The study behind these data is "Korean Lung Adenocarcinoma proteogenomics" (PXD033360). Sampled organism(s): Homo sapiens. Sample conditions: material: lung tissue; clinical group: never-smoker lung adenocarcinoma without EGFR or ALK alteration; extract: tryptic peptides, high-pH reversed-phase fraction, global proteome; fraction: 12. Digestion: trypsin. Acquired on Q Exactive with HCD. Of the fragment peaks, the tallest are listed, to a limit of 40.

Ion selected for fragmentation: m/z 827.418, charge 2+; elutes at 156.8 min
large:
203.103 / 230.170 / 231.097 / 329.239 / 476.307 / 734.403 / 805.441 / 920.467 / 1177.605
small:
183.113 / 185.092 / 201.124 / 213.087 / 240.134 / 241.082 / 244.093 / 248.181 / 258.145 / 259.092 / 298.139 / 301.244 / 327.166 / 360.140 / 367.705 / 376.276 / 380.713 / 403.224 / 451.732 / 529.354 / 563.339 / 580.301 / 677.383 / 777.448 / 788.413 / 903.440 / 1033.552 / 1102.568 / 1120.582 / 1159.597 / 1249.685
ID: [TMT6plex]-VFSNGADLSGVTEE
Posterior probability: 90%
Theoretical neutral mass: 1652.8096 Da | Intensity explained: 83% | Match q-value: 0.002 | Source protein: Alpha-1-antitrypsin (SERPINA1, P01009) | Residues: 335-348 | Taxon: Homo sapiens | Residues the ladder does not order: V11-E14
Interpreted peaks: 183.113 is int LS-H2O | 201.124 is int LS | 203.103 is int TE-CO | 213.087 is int TE-H2O | 230.170 is whole tag | 231.097 is int TE | 240.134 is int LSG-H2O | 244.093 is int GAD | 258.145 is int LSG | 259.092 is y2-H2O | 301.244 is a1 | 329.239 is b1 | 360.140 is y3-H2O | 476.307 is b2 | 563.339 is b3 | 677.383 is b4 | 734.403 is b5 | 777.448 is a6 | 788.413 is b6-NH3 | 805.441 is b6 | 903.440 is b7-NH3 | 920.467 is b7 | 1033.552 is b8 | 1102.568 is b9-H2O | 1120.582 is b9 | 1159.597 is b10-H2O | 1177.605 is b10